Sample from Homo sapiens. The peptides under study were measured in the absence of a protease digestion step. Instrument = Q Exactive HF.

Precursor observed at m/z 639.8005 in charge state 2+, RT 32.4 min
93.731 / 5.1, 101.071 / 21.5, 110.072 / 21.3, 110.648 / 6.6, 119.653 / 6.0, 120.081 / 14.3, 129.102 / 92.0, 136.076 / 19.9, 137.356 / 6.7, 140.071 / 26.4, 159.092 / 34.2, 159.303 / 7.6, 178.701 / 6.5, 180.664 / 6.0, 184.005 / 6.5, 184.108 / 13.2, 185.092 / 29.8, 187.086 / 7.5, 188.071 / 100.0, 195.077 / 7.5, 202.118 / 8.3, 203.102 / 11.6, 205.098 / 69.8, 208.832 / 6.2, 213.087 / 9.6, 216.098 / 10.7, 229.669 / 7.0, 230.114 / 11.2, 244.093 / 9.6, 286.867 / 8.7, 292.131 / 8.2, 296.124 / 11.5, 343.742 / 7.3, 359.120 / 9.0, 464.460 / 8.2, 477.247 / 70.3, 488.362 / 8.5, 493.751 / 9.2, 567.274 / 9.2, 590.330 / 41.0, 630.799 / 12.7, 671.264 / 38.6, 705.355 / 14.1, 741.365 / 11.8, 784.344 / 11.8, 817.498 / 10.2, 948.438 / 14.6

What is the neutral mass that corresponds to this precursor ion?
The expression (m/z − 1.00728) × 2 evaluates to 1277.586 Da.

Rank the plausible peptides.
QTTNEDIKGSW
Reliability: confident, 99%
Other possibilities: none in contention

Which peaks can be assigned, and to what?
ion	m/z
a1	101.071
imm W	159.092
int. TT-H2O	185.092
y1-H2O	187.086
a2	202.118
int. TT	203.102
y1	205.098
b2-NH3	213.087
int. TN	216.098
b2	230.114
int. NE	244.093
y2	292.131
int. NED	359.120
y4	477.247
y5	590.330
precursor-H2O++	630.799
b6-H2O	671.264
y6	705.355
b7-H2O	784.344
y8	948.438

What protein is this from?
Palmitoyltransferase ZDHHC9 (ZDHHC9, Q9Y397), residues 254 to 264 (not unique: other genes encoding it, 1).